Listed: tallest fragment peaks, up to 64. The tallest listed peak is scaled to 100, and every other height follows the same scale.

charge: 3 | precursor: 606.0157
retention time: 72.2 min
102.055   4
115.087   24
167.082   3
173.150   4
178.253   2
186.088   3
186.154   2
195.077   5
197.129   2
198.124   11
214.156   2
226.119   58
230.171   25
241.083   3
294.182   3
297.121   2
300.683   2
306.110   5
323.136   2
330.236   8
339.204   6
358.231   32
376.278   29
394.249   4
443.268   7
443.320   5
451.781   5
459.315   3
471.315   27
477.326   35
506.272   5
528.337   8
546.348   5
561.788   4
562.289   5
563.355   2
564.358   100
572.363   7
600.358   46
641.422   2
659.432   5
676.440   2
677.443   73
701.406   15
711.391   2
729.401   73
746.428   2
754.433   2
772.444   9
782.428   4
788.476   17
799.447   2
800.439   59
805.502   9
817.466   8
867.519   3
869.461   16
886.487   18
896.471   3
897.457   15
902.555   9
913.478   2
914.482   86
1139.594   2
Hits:
  (+229.16)-QLEEANPQLSTK(+229.16) - very strong, 99%
Chemical formula: C73[13C]8H136N18[15N]2O26
Precursor mass error: +6.0 ppm
Matched intensity: 87%
Bonds covered: 11 of 11
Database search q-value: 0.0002
Neutral mass: 1815.025 Da
What each peak is:
| m/z | ion |
|---|---|
| 376.278 | y1+ +K(+229.16) |
| 477.326 | y2+ +T |
| 564.358 | y3+ +S |
| 677.443 | y4+ +L |
| 805.502 | y5+ +Q |
| 902.555 | y6+ +P |
| 451.781 | y6++ |
| 358.231 | b1+ +(+229.16)-Q |
| 471.315 | b2+ +L |
| 600.358 | b3+ +E |
| 729.401 | b4+ +E |
| 800.439 | b5+ +A |
| 914.482 | b6+ +N |
| 1139.594 | b8+ +PQ |
| 459.315 | y2-H2O+ |
| 546.348 | y3-H2O+ |
| 659.432 | y4-H2O+ |
| 788.476 | y5-NH3+ |
| 394.249 | y5-H2O++ |
| 443.268 | y6-NH3++ |
| 711.391 | b4-H2O+ |
| 782.428 | b5-H2O+ |
| 896.471 | b6-H2O+ |
| 897.457 | b6-NH3+ |
| 330.236 | a1+ |
| 443.320 | a2+ |
| 572.363 | a3+ |
| 701.406 | a4+ |
| 772.444 | a5+ |
| 886.487 | a6+ |
| 186.088 | internal AN |
| 198.124 | internal PQ-CO |
| 226.119 | internal PQ |
| 339.204 | internal PQL |
| 102.055 | imm. E |
| 230.171 | tag ion |

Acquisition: Organism of origin: Desulfitobacterium hafniense DCB-2. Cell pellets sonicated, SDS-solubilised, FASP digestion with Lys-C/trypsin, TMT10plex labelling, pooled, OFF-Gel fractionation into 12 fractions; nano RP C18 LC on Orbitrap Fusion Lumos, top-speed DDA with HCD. Sample conditions: strain: DCB-2; material: cells; extract: OFF-Gel peptide fraction; fraction: 02. The proteins underwent trypsin digestion. Instrument: Orbitrap Fusion Lumos, HCD.